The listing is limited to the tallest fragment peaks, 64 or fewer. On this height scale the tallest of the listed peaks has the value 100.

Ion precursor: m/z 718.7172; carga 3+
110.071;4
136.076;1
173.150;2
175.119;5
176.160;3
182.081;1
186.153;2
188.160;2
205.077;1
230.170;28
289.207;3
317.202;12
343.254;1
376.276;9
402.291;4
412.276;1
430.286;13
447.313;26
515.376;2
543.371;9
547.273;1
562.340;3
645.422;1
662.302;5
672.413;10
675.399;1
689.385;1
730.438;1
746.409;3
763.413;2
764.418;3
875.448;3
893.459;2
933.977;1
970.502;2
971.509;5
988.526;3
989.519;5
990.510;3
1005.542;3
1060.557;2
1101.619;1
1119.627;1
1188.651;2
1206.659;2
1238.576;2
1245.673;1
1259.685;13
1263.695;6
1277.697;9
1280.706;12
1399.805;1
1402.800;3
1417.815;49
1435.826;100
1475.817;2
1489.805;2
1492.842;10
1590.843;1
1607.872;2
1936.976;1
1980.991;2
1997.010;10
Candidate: (tmt)-AMDDK(tmt)RFDEATQLR (0.90)
Formula: C86[13C]8H154N24[15N]2O29S
Monoisotopic mass: 2153.1305 Da
Mass error: -0.3 ppm
Matched intensity: 14%
Backbone bonds with an ion: 4 of 13
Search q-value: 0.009
Neutral mass: 2153.130 Da
Order not fixed by the main ion series: A1-D3, K5-Q12
Annotated peaks: 230.170 = tag ion | 1492.842 = y10 | 175.119 = y1 | 662.302 = b4 | 990.510 = b13²⁺ | 1607.872 = y11 | 1475.817 = y10-NH3 | 547.273 = b3 | 1590.843 = y11-NH3 | 933.977 = b12²⁺

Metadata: Sample species: Homo sapiens. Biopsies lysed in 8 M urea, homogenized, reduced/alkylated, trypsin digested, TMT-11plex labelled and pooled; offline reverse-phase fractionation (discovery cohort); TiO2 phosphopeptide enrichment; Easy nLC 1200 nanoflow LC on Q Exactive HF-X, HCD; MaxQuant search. The sample: material: esophageal biopsy; multiplexed: Barrett's esophagus, paired adjacent normal and non-Barrett's control biopsies. The protease here was trypsin. Acquisition instrument: Q Exactive HF-X. Note that fragments of known charge are reported as if singly charged.